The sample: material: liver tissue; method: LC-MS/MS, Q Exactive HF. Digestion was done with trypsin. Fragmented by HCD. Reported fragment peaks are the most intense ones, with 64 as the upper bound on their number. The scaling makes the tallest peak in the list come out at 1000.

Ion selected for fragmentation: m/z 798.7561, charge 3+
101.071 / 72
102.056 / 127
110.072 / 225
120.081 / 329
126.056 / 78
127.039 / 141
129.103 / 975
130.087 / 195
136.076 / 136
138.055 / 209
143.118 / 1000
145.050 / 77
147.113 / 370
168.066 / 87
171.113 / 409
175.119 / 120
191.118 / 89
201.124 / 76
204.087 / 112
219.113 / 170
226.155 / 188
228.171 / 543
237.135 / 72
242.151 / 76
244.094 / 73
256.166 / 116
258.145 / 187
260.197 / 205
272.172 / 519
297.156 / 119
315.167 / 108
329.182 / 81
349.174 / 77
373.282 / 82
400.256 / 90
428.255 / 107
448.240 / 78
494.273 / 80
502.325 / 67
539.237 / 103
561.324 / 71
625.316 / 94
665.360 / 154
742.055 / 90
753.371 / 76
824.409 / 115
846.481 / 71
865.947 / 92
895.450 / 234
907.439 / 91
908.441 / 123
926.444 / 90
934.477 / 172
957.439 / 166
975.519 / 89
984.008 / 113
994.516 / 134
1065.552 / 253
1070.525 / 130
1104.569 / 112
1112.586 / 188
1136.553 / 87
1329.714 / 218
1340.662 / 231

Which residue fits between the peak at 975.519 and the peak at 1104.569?
A gap of 129.050 fits glutamate (E), residue mass 129.043.

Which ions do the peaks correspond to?
147.11 [y1], 260.20 [y2], 373.28 [y3], 502.33 [y4], 846.48 [y7], 975.52 [y8], 1104.57 [y9], 1329.71 [y11], 665.36 [y11++], 865.95 [y15++], 934.48 [y16++], 984.01 [y17++], 1112.59 [y20++], 742.06 [y20+++], 171.11 [b2], 258.15 [b3], 315.17 [b4], 428.26 [b5], 994.52 [b10], 1065.55 [b11], 129.10 [y1-H2O], 130.09 [y1-NH3], 297.16 [b4-H2O], 143.12 [a2], 400.26 [a5], 226.16 [internal PK], 237.14 [internal VH], 101.07 [immonium Q], 102.06 [immonium E], 110.07 [immonium H]

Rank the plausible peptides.
AVSGIVHMQAAPKEEC(cam)ALEIIK
Estimated confidence: 99%
Also possible: -